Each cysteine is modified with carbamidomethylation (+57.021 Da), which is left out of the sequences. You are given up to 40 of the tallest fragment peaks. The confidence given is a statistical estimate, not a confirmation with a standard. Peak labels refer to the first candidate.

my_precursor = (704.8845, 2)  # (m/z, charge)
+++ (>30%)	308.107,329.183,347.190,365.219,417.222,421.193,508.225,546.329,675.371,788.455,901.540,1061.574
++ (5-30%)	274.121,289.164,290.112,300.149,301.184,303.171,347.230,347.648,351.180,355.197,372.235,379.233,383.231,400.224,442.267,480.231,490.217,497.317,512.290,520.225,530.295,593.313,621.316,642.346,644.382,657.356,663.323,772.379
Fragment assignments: 347.190: y3 | 546.329: y5 | 675.371: y6 | 788.455: y7 | 901.540: y8 | 1061.574: y9 | 508.225: b4 | 621.316: b5 | 329.183: y3-H2O | 400.224: y4-H2O | 657.356: y6-H2O | 442.267: y8-H2O++ | 490.217: b4-H2O | 480.231: a4 | 593.313: a5 | 274.121: internal CI | 308.107: internal FC | 421.193: internal IFC
First choice: SIFCILEKAEAK (very high, 99%)
Formula: C63H105N15O19S | Precursor error: +8.0 ppm | Bond coverage: 6 of 11 | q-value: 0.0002 | Observed mass: 1407.754 Da

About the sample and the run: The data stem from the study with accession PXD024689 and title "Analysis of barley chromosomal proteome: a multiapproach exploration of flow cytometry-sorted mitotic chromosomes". In terms of species, the sample is from Hordeum vulgare. Sample details: strain: Morex. The proteins underwent trypsin digestion. The spectra were recorded on maXis.